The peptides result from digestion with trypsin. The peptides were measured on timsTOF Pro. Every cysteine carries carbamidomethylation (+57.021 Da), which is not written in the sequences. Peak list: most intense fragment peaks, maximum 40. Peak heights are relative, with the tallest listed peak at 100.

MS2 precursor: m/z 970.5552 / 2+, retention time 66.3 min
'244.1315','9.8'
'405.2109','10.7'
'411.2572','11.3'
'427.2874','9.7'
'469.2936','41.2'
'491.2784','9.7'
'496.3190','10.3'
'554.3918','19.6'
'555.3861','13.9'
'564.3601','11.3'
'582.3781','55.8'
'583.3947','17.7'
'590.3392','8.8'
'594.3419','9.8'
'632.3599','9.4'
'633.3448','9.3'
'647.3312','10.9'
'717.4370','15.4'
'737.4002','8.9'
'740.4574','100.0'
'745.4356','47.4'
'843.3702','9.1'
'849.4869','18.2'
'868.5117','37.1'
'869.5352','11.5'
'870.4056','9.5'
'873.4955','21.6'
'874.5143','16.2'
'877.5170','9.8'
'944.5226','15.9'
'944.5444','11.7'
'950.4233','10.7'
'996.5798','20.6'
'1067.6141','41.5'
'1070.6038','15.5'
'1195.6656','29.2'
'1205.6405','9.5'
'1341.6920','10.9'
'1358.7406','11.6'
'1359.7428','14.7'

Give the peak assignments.
int(LYQ) 405.2109; y(4)-NH3 427.2874; b(4) 469.2936; b(5)-H2O 564.3601; b(5) 582.3781; y(7) 740.4574; b(6) 745.4356; y(15)^2 849.4869; y(8) 868.5117; b(7) 873.4955; b(8) 944.5444; y(9) 996.5798; y(10) 1067.6141; y(11) 1195.6656; y(12)-NH3 1341.6920; y(12) 1358.7406; y(12)+i 1359.7428

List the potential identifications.
1. ELLLLYQAQQPQAALLK	near certain

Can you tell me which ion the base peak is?
The peak at m/z 740.4574 is assigned to y(7), which represents the last 7 residues (PQAALLK), charge 1+.

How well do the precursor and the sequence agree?
Referenced to the computed m/z of 970.5644, the error is -9.5 ppm.

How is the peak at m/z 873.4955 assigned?
The peak at m/z 873.4955 comes from b(7), that is, the first 7 residues (ELLLLYQ), charge 1+.